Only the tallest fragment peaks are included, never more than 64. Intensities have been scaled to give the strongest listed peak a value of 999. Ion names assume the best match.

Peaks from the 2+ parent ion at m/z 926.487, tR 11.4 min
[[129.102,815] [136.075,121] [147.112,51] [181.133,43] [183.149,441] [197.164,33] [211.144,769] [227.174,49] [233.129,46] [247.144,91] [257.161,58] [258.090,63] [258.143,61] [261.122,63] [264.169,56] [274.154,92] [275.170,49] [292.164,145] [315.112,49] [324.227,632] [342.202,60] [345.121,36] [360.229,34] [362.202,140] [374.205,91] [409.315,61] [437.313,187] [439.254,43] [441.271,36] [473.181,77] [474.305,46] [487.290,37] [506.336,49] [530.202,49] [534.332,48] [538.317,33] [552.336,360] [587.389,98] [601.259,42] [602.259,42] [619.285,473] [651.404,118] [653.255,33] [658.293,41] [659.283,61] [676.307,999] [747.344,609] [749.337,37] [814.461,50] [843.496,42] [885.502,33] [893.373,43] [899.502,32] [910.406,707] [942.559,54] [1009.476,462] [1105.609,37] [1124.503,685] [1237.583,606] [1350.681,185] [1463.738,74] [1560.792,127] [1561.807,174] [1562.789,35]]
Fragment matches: y6 676.307, y1-H2O 129.102, internal-PL 211.144, y8 910.406, y10 1124.503, internal-PLL 324.227, y7 747.344, y11 1237.583, y5 619.285, y9 1009.476, internal-PL-CO 183.149, internal-PLLLD 552.336, internal-PLLL 437.313, y12 1350.681, y14 M+1 1561.807, b2 292.164, y3 362.202, y14 1560.792, imm. Y 136.075, internal-PLLLDV 651.404, b2-H2O 274.154, internal-YPL 374.205, internal-PC[Carbamidomethyl]SQ 473.181, y13 1463.738, internal-YP 261.122, internal-PC[Carbamidomethyl] 258.090, y6-NH3 659.283, y2-NH3 258.143, internal-LLD 342.202, y2-H2O 257.161, a2 264.169, b8 942.559, y1 147.112, y2 275.170, internal-GPC[Carbamidomethyl] 315.112, internal-LL 227.174, internal-YP-CO 233.129, y8-NH3 893.373, y5-NH3 602.259, b7 843.496, y6-H2O 658.293, internal-YPLL 487.290, internal-PC[Carbamidomethyl]S 345.121, internal-LLDV 441.271
Suggested sequence: KYPLLLDVYAGPC[Carbamidomethyl]SQK (0.99)
Intensity explained: 92%
Cleavages seen: 13 of 15
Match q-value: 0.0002
Observed mass: 1850.959 Da

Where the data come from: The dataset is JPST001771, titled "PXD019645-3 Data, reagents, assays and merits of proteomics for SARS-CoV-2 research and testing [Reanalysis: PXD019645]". Proteins were digested with trypsin. For these measurements the instrument was Orbitrap Fusion Lumos.